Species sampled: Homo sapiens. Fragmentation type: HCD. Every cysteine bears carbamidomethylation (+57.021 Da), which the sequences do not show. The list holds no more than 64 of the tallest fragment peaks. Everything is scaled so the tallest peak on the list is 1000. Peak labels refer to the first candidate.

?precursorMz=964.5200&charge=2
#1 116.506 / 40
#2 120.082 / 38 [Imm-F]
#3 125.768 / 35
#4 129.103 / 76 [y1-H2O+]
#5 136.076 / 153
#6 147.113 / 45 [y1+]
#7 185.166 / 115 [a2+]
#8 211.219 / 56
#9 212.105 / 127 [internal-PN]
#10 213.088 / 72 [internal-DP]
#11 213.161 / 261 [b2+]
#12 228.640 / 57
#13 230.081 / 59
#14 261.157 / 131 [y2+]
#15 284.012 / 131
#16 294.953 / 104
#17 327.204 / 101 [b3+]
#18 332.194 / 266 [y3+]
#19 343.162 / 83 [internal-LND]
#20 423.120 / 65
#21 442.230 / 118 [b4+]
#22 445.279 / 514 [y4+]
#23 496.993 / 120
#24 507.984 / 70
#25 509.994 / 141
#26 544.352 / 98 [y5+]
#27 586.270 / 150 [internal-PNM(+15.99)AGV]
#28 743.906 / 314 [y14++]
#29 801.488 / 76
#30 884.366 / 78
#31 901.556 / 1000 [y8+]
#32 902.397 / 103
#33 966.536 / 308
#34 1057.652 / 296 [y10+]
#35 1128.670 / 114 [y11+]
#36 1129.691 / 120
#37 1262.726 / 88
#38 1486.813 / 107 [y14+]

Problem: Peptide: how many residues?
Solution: Number of residues: 18.

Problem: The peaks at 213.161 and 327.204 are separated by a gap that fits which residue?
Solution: Taking the difference yields 114.043, in agreement with asparagine (N), residue mass 114.043.

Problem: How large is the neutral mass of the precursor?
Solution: The expression (m/z − 1.00728) × 2 evaluates to 1927.025 Da.

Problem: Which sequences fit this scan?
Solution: VLNDPNM(+15.99)AGVPFLVLANK
Posterior probability: 0.99
Alternative assignments: nothing close

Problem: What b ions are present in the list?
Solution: b2, b3 and b4.